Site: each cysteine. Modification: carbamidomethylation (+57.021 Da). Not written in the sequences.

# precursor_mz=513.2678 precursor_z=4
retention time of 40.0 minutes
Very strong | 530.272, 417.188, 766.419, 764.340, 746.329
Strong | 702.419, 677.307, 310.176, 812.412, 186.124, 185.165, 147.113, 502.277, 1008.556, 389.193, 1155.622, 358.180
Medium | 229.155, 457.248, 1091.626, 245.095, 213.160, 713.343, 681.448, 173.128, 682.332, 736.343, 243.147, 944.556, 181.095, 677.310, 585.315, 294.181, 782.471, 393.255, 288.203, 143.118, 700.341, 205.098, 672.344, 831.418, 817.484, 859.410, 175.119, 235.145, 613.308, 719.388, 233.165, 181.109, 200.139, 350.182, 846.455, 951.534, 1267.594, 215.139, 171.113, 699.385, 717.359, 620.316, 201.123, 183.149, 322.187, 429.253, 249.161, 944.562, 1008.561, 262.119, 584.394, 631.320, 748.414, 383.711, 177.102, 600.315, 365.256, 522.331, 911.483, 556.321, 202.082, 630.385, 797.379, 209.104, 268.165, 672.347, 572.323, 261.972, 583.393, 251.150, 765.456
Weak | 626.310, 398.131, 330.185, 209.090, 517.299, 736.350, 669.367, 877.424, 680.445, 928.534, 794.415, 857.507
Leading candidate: EPAHLM[Oxidation]SLFGGKPM[Oxidation]IVYK
Conf.: strong, 90%
PTMs: oxidation on M6 and oxidation on M14 | Chemical formula: C94H148N22O25S2 | Calculated monoisotopic mass: 2049.0427 Da | Precursor mass error: -0.3 ppm | Cleavages seen: 8 of 17 | Source protein: Gelsolin (GSN, A0A8I3P0N3) | Location: 620-637 | Species: Canis lupus | Precursor neutral mass: 2049.042 Da | Order not shown by the fragments: E1-L8, G11-K12, I15-V16
Peak annotations:
147.113 → y1
310.176 → y2
522.331 → y4
669.367 → y5
766.419 → y6
383.711 → y6^2
951.534 → y8
1008.556 → y9
1155.622 → y10
702.419 → y6-CH4SO
944.556 → y9-CH4SO
1091.626 → y10-CH4SO
209.090 → b2-H2O
417.188 → b4-H2O
530.272 → b5-H2O
631.320 → b6-CH4SO
677.307 → b6-H2O
764.340 → b7-H2O
877.424 → b8-H2O
812.412 → b15-H2O^2
243.147 → internal GGK
262.119 → internal FGG
322.187 → internal AHL
358.180 → internal PM[Oxidation]I
457.248 → internal PM[Oxidation]IV
620.316 → internal PM[Oxidation]IVY

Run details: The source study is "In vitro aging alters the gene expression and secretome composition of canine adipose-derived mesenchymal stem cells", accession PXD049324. Sample: Canis lupus familiaris. The peptides result from digestion with trypsin. Data were collected on Q Exactive Plus.